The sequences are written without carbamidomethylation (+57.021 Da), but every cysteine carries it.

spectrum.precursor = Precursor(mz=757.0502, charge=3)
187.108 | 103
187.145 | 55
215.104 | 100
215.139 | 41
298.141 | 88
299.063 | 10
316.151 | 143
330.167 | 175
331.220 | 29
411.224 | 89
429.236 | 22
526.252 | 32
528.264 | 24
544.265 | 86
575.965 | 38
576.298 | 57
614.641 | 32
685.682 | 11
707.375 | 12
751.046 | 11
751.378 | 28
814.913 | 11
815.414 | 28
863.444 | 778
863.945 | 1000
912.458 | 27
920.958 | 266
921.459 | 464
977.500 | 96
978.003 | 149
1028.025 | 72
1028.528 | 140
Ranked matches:
1) DVTLDPDTANPELILSEDRR	0.90
Share of listed intensity explained: 95%
Bond coverage: 6 of 19
Protein: E3 ubiquitin-protein ligase TRIM11 (TRIM11, Q96F44)
Protein positions: 288-307
Peak labels:
y2: 331.220
y14++: 814.913
y15++: 863.444
y16++: 920.958
y17++: 977.500
y18++: 1028.025
y18+++: 685.682
b2: 215.104
b3: 316.151
b4: 429.236
b5: 544.265
b3-H2O: 298.141
b4-H2O: 411.224
b5-H2O: 526.252
a2: 187.108
precursor-H2O+++: 751.046
precursor-NH3+++: 751.378
TL-CO internal: 187.145
TL internal: 215.139
TLD internal: 330.167
y15++ M+1: 863.945
y16++ M+1: 921.459
y17++ M+1: 978.003
y18++ M+1: 1028.528

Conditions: Organism of origin: Homo sapiens. Precursors were fragmented using HCD.